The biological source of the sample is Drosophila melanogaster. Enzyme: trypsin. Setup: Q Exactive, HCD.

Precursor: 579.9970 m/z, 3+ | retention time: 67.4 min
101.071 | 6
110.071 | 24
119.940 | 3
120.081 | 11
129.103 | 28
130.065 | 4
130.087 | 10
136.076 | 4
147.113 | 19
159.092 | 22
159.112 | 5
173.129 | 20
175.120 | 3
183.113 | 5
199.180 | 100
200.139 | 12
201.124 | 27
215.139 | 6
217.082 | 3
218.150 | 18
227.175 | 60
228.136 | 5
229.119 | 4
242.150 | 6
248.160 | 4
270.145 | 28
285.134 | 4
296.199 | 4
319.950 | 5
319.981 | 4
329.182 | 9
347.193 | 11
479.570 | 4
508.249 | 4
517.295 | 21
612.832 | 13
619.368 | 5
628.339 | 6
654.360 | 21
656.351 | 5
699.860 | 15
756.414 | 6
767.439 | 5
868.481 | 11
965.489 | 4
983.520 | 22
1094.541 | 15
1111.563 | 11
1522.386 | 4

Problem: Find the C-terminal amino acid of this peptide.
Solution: Lysine (K).

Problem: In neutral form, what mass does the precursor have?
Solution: Neutral mass = 3 × (m/z − 1.00728) = 1736.969 Da.

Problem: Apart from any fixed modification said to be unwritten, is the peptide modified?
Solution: No reportable modification.

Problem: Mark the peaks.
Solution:
y1	147.11
y2	218.15
y3	347.19
y5	517.30
y6	654.36
y7	767.44
y8	868.48
y9	983.52
y10	1111.56
y11²⁺	612.83
y12²⁺	656.35
y13²⁺	699.86
y14²⁺	756.41
b2	227.18
y1-H2O	129.10
y1-NH3	130.09
y2-H2O	200.14
y2-NH3	201.12
y3-H2O	329.18
y9-H2O	965.49
y10-NH3	1094.54
a2	199.18
internal TL	215.14
internal DT	217.08
internal LQ	242.15
imm(Q)	101.07
imm(H)	110.07

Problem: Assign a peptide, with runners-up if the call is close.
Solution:
1. ILISSLQDTLHGIEAK, near certain, 99%

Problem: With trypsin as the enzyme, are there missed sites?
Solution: No missed cleavages.

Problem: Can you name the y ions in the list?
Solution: y1, y2, y3, y5, y6, y7, y8, y9, y10, y11, y12, y13 and y14.

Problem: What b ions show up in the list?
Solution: b2.